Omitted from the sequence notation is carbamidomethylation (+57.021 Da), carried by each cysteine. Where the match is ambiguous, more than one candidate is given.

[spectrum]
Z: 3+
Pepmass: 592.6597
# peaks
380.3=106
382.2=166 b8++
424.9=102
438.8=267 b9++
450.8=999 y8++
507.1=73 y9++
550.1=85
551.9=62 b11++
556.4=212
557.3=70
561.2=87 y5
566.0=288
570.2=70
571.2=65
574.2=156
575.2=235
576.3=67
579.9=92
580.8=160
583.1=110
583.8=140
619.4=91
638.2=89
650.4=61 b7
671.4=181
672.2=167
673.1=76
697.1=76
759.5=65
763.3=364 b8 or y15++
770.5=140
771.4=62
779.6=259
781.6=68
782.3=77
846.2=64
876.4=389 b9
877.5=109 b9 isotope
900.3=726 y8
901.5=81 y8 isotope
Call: IHTGAGLIIPEIQNDGK
Probability: 0.90
Modifications: none; Chemical formula: C78H130N22O25; Precursor error: -0.3 ppm; Matched intensity: 50%; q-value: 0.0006; Observed mass: 1774.957 Da; Stretches of unproven order: I1-L7, P10-E11, Q13-K17

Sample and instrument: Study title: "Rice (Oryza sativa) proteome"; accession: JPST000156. The material is from Oryza sativa. The sample: material: undifferentiated cultured cells; extract: tryptic digest. Digestion protease: trypsin. MS used: LTQ Orbitrap. Expect fragment mass errors of up to 0.5 m/z.